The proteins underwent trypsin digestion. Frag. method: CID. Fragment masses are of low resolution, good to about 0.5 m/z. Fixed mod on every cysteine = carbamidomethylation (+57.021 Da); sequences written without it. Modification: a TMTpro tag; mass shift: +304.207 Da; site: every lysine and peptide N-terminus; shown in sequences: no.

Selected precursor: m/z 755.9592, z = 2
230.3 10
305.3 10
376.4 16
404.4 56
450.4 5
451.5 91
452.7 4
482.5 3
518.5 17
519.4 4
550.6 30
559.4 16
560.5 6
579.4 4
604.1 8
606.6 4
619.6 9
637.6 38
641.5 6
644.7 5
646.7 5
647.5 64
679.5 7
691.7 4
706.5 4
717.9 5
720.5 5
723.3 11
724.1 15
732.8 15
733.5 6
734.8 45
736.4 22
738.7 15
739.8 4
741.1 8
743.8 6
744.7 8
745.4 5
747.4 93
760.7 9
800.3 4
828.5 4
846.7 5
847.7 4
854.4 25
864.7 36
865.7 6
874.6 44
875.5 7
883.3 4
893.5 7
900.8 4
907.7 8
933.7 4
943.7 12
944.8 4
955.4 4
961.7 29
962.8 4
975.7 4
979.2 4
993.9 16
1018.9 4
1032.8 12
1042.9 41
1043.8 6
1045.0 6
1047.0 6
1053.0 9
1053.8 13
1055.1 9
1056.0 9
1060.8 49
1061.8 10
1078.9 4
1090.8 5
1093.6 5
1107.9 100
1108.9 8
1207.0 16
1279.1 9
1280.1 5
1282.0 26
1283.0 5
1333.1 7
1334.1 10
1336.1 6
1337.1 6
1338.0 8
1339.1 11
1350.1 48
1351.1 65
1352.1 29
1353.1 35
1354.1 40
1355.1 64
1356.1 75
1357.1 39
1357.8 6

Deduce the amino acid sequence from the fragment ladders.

Precursor (2+) at m/z 755.9592: neutral mass 1509.904 Da.

Starting from water plus a proton (19.018), the y series reads from the C-terminus:
y1 451.5: +432.5 = K(+304.21)
y2 550.6: +99.1 = V
y3 637.6: +87.0 = S
y5 864.7: +227.1 = a gap (could be A + R, or L/I + N, or Q + V, in either order)
y6 993.9: +129.2 = E
y7 1107.9: +114.0 = N
Subtract the last y ion from the whole peptide (MH+): 403.0 = V with the terminal +304.21

b-ion ladder, read starting at the N-terminus, from a single proton (1.007):
b1 404.4: +403.4 = V with the terminal +304.21
b2 518.5: +114.1 = N
b3 647.5: +129.0 = E
b4 760.7: +113.2 = L/I
b5 874.6: +113.9 = N
b6 961.7: +87.1 = S
b7 1060.8: +99.1 = V
Taking water and the last b ion from MH+ leaves 432.1 = K(+304.21)

VNELNSVK matches; calculated mass 1509.901 Da. The masses do not tell L from I, so that choice is not read from the ladders.

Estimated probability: 0.99
Marked peaks: 376.4 (a1 or y4++) | 404.4 (b1) | 451.5 (y1) | 518.5 (b2) | 519.4 (b2 M+1) | 550.6 (y2) | 619.6 (a3 or y3-H2O) | 637.6 (y3) | 647.5 (b3) | 733.5 (y4-H2O) | 747.4 (precursor-H2O++) | 760.7 (b4) | 864.7 (y5) | 865.7 (y5 M+1) | 874.6 (b5) | 875.5 (b5 M+1) | 933.7 (a6) | 943.7 (b6-H2O) | 961.7 (b6) | 962.8 (b6 M+1) | 975.7 (y6-H2O) | 993.9 (y6) | 1060.8 (b7) | 1061.8 (b7 M+1) | 1090.8 (y7-NH3) | 1107.9 (y7) | 1108.9 (y7 M+1)